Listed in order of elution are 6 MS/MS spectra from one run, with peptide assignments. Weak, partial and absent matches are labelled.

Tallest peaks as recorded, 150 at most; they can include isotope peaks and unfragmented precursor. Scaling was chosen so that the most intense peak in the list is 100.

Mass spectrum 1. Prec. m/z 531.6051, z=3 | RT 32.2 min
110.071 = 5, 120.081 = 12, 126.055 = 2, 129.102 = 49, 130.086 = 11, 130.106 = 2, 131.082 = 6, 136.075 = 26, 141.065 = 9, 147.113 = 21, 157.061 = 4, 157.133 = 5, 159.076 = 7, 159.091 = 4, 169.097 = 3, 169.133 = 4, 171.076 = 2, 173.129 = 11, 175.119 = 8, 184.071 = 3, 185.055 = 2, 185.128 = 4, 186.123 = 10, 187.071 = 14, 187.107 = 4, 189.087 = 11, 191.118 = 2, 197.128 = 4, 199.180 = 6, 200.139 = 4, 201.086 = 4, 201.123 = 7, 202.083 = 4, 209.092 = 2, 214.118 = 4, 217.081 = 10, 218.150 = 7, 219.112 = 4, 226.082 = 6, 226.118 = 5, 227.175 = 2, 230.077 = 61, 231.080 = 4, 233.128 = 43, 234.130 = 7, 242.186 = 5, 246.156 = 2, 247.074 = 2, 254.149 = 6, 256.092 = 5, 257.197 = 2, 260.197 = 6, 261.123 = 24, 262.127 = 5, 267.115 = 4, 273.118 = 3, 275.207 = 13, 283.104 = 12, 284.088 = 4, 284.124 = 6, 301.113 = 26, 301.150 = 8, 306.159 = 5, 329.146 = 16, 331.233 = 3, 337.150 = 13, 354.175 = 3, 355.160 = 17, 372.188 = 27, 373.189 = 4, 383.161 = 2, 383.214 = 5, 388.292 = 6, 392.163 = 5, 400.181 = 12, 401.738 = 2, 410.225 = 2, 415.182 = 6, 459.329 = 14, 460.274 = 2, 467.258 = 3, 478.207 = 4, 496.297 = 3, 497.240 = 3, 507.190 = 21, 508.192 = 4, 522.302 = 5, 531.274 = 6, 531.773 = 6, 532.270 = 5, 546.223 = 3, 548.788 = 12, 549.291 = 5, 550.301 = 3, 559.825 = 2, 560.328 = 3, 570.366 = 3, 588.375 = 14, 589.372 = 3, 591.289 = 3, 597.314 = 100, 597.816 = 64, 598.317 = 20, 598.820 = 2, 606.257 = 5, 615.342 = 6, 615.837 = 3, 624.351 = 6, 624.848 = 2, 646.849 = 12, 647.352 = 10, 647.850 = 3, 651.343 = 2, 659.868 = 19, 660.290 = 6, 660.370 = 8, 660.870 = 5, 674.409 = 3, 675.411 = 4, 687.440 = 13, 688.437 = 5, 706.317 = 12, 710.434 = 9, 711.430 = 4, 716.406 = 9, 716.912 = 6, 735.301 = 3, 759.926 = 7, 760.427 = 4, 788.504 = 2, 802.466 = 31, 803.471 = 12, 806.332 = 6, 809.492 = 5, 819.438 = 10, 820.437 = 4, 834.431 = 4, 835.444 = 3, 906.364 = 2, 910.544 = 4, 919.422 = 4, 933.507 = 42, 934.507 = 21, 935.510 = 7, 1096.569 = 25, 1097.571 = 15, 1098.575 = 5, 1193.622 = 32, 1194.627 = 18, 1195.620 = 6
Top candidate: AN[Deamidated]NVPYMDVEALKK
Estimated confidence: fairly confident
Bond coverage: 12 of 13
Species: Nezara viridula
Residues whose order the peaks leave open: A1-N2
Ion assignments:
y1-H2O+: 129.102
y1-NH3+: 130.086
y1-H2O+ 13C: 130.106
imm Y: 136.075
y1+: 147.113
int(AL-CO): 157.133
a2+: 159.076
int(VP-CO): 169.133
int(AL): 185.128
int(NV-CO): 186.123
b2+: 187.071
int(VP): 197.128
int(EA): 201.086
int(N[Deamidated]N-CO): 202.083
int(NV): 214.118
int(N[Deamidated]N): 230.077
int(N[Deamidated]N) 13C: 231.080
int(PY-CO): 233.128
int(PY-CO) 13C: 234.130
int(LK): 242.186
int(MD): 247.074
y2-H2O+: 257.197
int(PY): 261.123
int(PY) 13C: 262.127
a3+: 273.118
y2+: 275.207
b3-H2O+: 283.104
b3-NH3+: 284.088
b3+: 301.113
int(N[Deamidated]NV): 329.146
a4+: 372.188
a4+ 13C: 373.189
y3+: 388.292
int(PYM): 392.163
b4+: 400.181
y7++: 401.738
int(DVEA): 415.182
y4+: 459.329
y8++: 467.258
b5+: 497.240
int(PYMD): 507.190
int(PYMD) 13C: 508.192
y9++: 548.788
y9++ 13C: 549.291
y5-H2O+: 570.366
y5+: 588.375
y10++: 597.314
y10++ 13C: 597.816
y10++ 13C2: 598.317
y10++ 13C3: 598.820
int(PYMDV): 606.257
y11++: 646.849
y11++ 13C: 647.352
y11++ 13C2: 647.850
y6+: 687.440
y6+ 13C: 688.437
int(PYMDVE): 735.301
y7+: 802.466
y7+ 13C: 803.471
b8+: 906.364
y8+: 933.507
y8+ 13C: 934.507
y8+ 13C2: 935.510
y9+: 1096.569
y9+ 13C: 1097.571
y9+ 13C2: 1098.575
y10+: 1193.622
y10+ 13C: 1194.627

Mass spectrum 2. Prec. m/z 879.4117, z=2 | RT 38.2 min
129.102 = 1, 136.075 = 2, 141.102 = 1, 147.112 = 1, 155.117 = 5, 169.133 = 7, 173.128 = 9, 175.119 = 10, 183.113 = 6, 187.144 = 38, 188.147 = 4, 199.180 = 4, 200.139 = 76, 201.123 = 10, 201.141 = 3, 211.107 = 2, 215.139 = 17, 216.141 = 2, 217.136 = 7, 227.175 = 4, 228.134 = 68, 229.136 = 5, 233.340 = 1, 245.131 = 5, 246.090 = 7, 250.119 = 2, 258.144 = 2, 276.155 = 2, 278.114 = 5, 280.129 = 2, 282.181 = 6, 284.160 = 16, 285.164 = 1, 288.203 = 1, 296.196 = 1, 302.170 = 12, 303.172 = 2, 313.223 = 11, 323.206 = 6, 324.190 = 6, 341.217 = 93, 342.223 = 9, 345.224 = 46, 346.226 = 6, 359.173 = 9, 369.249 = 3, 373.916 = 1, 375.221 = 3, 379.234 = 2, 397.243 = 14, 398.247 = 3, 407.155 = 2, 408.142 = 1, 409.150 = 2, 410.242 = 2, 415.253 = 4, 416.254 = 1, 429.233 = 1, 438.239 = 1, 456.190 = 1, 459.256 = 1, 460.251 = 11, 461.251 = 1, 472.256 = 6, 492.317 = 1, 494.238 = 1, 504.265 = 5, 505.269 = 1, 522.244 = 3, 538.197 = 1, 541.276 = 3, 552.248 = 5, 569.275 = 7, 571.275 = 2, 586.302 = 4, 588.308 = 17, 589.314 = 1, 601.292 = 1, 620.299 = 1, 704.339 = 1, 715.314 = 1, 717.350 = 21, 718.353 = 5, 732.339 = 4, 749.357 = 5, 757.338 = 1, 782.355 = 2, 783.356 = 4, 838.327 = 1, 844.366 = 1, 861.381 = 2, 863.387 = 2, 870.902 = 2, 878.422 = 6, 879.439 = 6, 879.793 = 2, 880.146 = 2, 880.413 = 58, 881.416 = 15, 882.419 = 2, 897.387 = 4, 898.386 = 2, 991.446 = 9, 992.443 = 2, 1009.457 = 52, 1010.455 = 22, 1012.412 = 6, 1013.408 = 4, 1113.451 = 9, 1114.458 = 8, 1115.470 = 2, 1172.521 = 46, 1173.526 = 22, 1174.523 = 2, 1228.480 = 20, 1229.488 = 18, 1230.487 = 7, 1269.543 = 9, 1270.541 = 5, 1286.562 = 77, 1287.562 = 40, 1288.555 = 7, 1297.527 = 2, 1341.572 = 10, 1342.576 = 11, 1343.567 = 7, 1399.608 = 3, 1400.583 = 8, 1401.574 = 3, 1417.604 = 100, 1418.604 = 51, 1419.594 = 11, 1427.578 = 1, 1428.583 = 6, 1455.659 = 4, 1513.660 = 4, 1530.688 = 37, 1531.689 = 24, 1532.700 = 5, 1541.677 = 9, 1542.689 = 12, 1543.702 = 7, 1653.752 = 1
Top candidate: NLLMNYEYEQN[Deamidated]GIR
Estimated confidence: confident
Bond coverage: 11 of 13
Species: Nezara viridula
Residues whose order the peaks leave open: N1-L2, E7-Y8
Ion assignments:
imm Y: 136.075
y1+: 175.119
int(LL-CO): 199.180
a2+: 200.139
a2+ 13C: 201.141
b2-NH3+: 211.107
int(LM-CO): 217.136
int(LL): 227.175
b2+: 228.134
b2+ 13C: 229.136
int(LM): 245.131
int(MN): 246.090
int(NY-CO): 250.119
int(NY): 278.114
y2+: 288.203
a3+: 313.223
b3-H2O+: 323.206
b3-NH3+: 324.190
b3+: 341.217
b3+ 13C: 342.223
y3+: 345.224
y3+ 13C: 346.226
int(LMN): 359.173
int(NYE): 407.155
int(MNY): 409.150
y4+: 460.251
y4+ 13C: 461.251
b4+: 472.256
int(MNYE): 538.197
b5-NH3+: 569.275
b5+: 586.302
y5+: 588.308
y5+ 13C: 589.314
y6+: 717.350
y6+ 13C: 718.353
b6-NH3+: 732.339
b6+: 749.357
y12-NH3++: 757.338
b7-NH3+: 861.381
y7-NH3+: 863.387
prec-NH3++: 870.902
y8-H2O+: 991.446
y8-H2O+ 13C: 992.443
y8+: 1009.457
y8+ 13C: 1010.455
y9+: 1172.521
y9+ 13C: 1173.526
y9+ 13C2: 1174.523
y10-NH3+: 1269.543
y10-NH3+ 13C: 1270.541
y10+: 1286.562
y10+ 13C: 1287.562
y10+ 13C2: 1288.555
y11-NH3+: 1400.583
y11-NH3+ 13C: 1401.574
y11+: 1417.604
y11+ 13C: 1418.604
y12-NH3+: 1513.660
y12+: 1530.688
y12+ 13C: 1531.689
y12+ 13C2: 1532.700

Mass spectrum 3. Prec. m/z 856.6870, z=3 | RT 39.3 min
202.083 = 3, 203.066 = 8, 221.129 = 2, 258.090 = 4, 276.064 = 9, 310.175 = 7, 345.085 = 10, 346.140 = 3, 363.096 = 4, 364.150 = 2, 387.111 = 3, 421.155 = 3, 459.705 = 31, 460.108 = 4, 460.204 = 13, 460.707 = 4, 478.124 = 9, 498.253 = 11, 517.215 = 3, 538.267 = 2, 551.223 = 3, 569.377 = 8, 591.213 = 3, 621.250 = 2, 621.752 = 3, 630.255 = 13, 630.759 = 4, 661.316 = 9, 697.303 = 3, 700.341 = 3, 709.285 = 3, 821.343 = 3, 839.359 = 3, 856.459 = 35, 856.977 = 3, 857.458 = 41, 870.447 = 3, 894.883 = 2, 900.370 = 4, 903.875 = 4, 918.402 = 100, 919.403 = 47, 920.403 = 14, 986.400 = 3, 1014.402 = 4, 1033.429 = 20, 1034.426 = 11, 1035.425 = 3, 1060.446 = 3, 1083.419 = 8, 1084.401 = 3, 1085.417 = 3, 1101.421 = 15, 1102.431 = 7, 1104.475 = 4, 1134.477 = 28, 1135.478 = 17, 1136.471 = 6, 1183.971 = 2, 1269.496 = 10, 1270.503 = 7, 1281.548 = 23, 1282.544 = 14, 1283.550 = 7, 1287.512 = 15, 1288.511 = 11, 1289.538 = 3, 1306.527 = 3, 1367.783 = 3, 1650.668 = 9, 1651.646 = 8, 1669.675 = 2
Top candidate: N[Deamidated]SC[Carbamidomethyl]DLTAHNSWFTDPC[Carbamidomethyl]YSTYK
Estimated confidence: confident
Bond coverage: 14 of 20
Species: Nezara viridula
Residues whose order the peaks leave open: N1-S2, T6-N9, S18-T19, Y20-K21
Ion assignments:
int(NS): 202.083
b2+: 203.066
int(PC[Carbamidomethyl]): 258.090
int(C[Carbamidomethyl]D): 276.064
y2+: 310.175
b3-H2O+: 345.085
int(FTD-H2O): 346.140
b3+: 363.096
int(FTD): 364.150
int(PC[Carbamidomethyl]Y): 421.155
y7++: 459.705
b4-H2O+: 460.108
y7++ 13C: 460.204
y7++ 13C2: 460.707
b4+: 478.124
y4+: 498.253
y8++: 517.215
b10++: 551.223
b5+: 591.213
y5+: 661.316
b12-NH3++: 709.285
y6+: 821.343
y14-NH3++: 894.883
y7+: 918.402
y7+ 13C: 919.403
y7+ 13C2: 920.403
a9+: 986.400
b9+: 1014.402
y8+: 1033.429
y8+ 13C: 1034.426
y8+ 13C2: 1035.425
b10-H2O+: 1083.419
b10-NH3+: 1084.401
b10+: 1101.421
b10+ 13C: 1102.431
y9+: 1134.477
y9+ 13C: 1135.478
b11-H2O+: 1269.496
b11-H2O+ 13C: 1270.503
y10+: 1281.548
y10+ 13C: 1282.544
y10+ 13C2: 1283.550
b11+: 1287.512
b11+ 13C: 1288.511
b14+: 1650.668
y13-NH3+: 1651.646

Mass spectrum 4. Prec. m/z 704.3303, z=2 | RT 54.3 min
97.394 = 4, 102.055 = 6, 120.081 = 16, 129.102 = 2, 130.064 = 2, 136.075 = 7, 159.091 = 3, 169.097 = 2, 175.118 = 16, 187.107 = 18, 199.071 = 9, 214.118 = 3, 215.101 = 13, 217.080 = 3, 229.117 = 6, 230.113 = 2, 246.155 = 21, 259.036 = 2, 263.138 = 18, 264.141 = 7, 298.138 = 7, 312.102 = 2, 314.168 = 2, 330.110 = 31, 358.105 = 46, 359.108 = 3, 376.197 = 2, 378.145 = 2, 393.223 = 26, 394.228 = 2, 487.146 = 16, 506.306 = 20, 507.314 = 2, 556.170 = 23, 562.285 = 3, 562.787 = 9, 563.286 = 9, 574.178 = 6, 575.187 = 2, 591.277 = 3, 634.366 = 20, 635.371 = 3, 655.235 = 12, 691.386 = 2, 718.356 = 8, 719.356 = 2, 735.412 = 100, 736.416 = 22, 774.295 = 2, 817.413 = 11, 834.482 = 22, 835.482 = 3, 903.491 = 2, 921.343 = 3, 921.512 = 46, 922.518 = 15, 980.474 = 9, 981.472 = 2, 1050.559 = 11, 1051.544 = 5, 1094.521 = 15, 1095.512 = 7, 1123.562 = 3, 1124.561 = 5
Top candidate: C[Pyro-carbamidomethyl]DVESVTQLFAR
Estimated confidence: leaning
Ion assignments:
imm E: 102.055
imm F: 120.081
int(SV-H2O): 169.097
y1+: 175.118
int(SV): 187.107
int(ES-H2O): 199.071
int(DV): 215.101
int(ES): 217.080
int(VE): 229.117
int(TQ): 230.113
y2+: 246.155
b2+: 259.036
a3+: 330.110
b3+: 358.105
b3+ 13C: 359.108
y3-NH3+: 376.197
y3+: 393.223
y3+ 13C: 394.228
b4+: 487.146
y4+: 506.306
y4+ 13C: 507.314
b5-H2O+: 556.170
b5+: 574.178
b5+ 13C: 575.187
y5+: 634.366
y5+ 13C: 635.371
b6-H2O+: 655.235
y6+: 735.412
y6+ 13C: 736.416
b7+: 774.295
y7+: 834.482
y7+ 13C: 835.482
y8+: 921.512
y8+ 13C: 922.518
y9+: 1050.559

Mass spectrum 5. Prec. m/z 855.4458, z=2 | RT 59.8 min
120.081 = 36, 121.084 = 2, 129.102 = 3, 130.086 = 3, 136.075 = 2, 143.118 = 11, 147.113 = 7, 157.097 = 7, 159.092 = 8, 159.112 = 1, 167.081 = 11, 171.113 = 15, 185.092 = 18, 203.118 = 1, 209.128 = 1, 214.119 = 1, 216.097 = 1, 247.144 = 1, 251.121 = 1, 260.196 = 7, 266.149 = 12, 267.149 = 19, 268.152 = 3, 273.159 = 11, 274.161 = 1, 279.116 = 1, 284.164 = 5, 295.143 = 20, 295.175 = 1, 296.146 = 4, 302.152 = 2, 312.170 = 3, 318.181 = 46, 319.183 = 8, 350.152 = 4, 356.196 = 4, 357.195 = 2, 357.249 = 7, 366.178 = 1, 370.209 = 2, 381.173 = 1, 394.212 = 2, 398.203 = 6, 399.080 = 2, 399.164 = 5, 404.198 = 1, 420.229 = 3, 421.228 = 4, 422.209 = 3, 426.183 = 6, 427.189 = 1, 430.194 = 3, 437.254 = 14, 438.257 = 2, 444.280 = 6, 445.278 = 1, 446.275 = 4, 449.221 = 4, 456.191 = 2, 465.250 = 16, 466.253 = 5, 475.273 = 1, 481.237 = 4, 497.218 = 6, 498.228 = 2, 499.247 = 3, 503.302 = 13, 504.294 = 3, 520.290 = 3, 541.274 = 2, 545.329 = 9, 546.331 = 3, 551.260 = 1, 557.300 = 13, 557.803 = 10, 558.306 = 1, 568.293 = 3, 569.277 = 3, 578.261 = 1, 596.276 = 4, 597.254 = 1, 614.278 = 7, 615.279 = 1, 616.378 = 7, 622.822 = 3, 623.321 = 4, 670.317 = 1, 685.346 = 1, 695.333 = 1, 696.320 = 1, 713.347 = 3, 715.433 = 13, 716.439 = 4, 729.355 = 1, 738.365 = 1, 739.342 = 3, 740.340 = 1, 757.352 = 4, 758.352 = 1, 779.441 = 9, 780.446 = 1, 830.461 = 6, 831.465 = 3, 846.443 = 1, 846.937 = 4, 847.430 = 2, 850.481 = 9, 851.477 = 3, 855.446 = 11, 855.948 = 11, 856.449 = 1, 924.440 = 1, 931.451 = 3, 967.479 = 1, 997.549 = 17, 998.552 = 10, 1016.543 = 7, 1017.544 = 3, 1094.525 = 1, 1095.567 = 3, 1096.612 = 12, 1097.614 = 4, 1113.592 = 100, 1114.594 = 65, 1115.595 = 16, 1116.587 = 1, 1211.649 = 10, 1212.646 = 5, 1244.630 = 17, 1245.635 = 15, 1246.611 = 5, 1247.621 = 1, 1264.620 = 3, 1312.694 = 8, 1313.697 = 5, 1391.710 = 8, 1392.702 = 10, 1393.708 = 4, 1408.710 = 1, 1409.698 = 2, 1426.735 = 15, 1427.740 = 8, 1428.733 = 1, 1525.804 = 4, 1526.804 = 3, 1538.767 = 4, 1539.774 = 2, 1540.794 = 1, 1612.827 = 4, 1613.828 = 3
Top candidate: PSVNTDVFAYIGWIK
Estimated confidence: confident
Bond coverage: 14 of 14
Residues whose order the peaks leave open: none
Ion assignments:
imm F: 120.081
imm F 13C: 121.084
y1-H2O+: 129.102
y1-NH3+: 130.086
imm Y: 136.075
y1+: 147.113
a2+: 157.097
imm W: 159.092
b2-H2O+: 167.081
b2+: 185.092
y2+: 260.196
b3-H2O+: 266.149
b3+: 284.164
int(VFA): 318.181
int(VFA) 13C: 319.183
a4+: 370.209
b4-NH3+: 381.173
b4+: 398.203
int(VNTD): 430.194
y3+: 446.275
b5-H2O+: 481.237
b5+: 499.247
y4+: 503.302
b6-NH3+: 597.254
b6+: 614.278
b6+ 13C: 615.279
y5+: 616.378
a7+: 685.346
b7-H2O+: 695.333
b7-NH3+: 696.320
b7+: 713.347
y6+: 779.441
y6+ 13C: 780.446
prec-H2O++: 846.443
prec-NH3++: 846.937
y7+: 850.481
prec++: 855.446
prec++ 13C: 855.948
prec++ 13C2: 856.449
b9+: 931.451
y8+: 997.549
y8+ 13C: 998.552
b10+: 1094.525
y9+: 1096.612
y9+ 13C: 1097.614
y10+: 1211.649
y10+ 13C: 1212.646
b12-H2O+: 1246.611
b12-H2O+ 13C: 1247.621
b12+: 1264.620
y11+: 1312.694
y11+ 13C: 1313.697
y12-NH3+: 1409.698
y12+: 1426.735
y12+ 13C: 1427.740
y12+ 13C2: 1428.733
y13+: 1525.804
y13+ 13C: 1526.804
y14+: 1612.827
y14+ 13C: 1613.828

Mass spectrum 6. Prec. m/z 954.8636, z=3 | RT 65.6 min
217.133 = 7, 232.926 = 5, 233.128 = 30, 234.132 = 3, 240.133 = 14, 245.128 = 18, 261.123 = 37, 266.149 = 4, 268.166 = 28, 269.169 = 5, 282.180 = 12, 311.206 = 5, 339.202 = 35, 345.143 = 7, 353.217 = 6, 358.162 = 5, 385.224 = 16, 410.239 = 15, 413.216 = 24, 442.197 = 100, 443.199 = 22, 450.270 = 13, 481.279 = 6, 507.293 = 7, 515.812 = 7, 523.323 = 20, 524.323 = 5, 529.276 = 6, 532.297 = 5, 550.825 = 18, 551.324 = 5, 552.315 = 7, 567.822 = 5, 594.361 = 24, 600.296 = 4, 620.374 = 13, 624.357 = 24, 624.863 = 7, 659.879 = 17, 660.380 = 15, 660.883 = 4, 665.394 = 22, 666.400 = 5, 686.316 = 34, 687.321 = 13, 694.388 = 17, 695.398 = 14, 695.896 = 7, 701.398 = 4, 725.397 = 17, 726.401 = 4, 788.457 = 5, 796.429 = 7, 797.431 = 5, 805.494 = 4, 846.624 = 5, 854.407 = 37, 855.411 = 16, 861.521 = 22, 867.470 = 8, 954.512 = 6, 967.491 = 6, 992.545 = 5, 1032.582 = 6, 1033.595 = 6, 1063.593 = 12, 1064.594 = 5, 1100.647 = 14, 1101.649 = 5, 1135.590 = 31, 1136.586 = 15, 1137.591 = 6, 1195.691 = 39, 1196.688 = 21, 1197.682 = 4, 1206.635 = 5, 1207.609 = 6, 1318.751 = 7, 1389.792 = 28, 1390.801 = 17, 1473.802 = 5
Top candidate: LAAPAVAAPVPAAFAAPAVAPALPAPFPYY
Estimated confidence: fairly confident
Bond coverage: 15 of 29
Residues whose order the peaks leave open: L1-P4, A5-V6, P9-V10, P11-A13, F14-A15, P17-V19, P21-A22, P24-A25, P26-F27
Ion assignments:
int(PF-CO): 217.133
int(PY-CO): 233.128
int(PY-CO) 13C: 234.132
int(AAP): 240.133
int(PF): 245.128
int(PY): 261.123
int(PAP): 266.149
int(PAV): 268.166
int(PAV) 13C: 269.169
int(PAL): 282.180
int(APAV): 339.202
y2+: 345.143
b4+: 353.217
int(PAVAA): 410.239
int(PAPF): 413.216
y3+: 442.197
y3+ 13C: 443.199
int(PALPA): 450.270
int(PAVAAP): 507.293
b6+: 523.323
b6+ 13C: 524.323
int(PAAFAA): 529.276
b7+: 594.361
b8+: 665.394
b8+ 13C: 666.400
y5+: 686.316
y5+ 13C: 687.321
y7+: 854.407
y7+ 13C: 855.411
b10+: 861.521
y8+: 967.491
b13+: 1100.647
b13+ 13C: 1101.649
y10+: 1135.590
y10+ 13C: 1136.586
y10+ 13C2: 1137.591
y11+: 1206.635
b15+: 1318.751
b16+: 1389.792
b16+ 13C: 1390.801

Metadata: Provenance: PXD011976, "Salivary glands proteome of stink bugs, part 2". The sample material stems from Nezara viridula. Salivary gland proteomes of two phytophagous stink bugs, the invasive brown marmorated stink bug and the native southern green stink bug, were characterised by LC-MS/MS to compare salivary protein functions relevant to plant-insect interactions. This part of the dataset holds the southern green stink bug sample. Sample conditions: material: salivary glands; sex and stage: mature female; extract: soluble protein extract, trypsin digest. The protein sample was treated with trypsin for digestion. Source instrument: Q Exactive Plus.